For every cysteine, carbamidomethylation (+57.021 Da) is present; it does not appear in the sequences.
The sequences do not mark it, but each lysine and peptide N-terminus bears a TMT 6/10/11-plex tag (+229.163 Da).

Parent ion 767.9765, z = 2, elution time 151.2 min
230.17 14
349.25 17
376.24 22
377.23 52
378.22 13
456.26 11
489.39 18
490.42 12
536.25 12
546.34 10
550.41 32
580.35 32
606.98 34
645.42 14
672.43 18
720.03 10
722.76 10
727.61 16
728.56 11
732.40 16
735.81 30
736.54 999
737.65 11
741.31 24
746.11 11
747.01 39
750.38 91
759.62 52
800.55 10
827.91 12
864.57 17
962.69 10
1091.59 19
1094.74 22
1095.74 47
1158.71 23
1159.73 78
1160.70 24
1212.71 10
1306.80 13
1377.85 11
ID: FPVVAM(ox)GVLK
How sure: 90%
Modified residues: oxidation on M6; Monoisotopic mass: 1533.9359 Da; Mass error: +1.7 ppm; Bond coverage: 5 of 9; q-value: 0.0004; Protein: Negative elongation factor C/D (NELFCD, Q8IXH7); Precursor neutral mass: 1533.938 Da; Order taken from the database: P2-V4, A5-M6, G7-V8
What each peak is: 1159.73 b9 | 377.23 b1 | 1160.70 b9 iso1 | 1158.71 y9 | 376.24 y1 | 489.39 y2 | 672.43 b4 | 349.25 a1 | 645.42 y4 | 378.22 b1 iso1

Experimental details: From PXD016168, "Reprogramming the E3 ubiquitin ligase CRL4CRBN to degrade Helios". The sample material stems from Homo sapiens. Experimental condition: run type: fraction series; strain: Jurkat; material: cells; health: T-cell acute lymphoblastic leukemia cell line; time: 4 hours; tmt channels: vehicle (DMSO) x3, ALV1 1 µM, ALV2 1 µM; fraction: 8. Digest: trypsin. The fragmentation method was CID, and the measurements were made on Orbitrap Fusion Lumos. Fragment masses are of low resolution, good to about 0.5 m/z.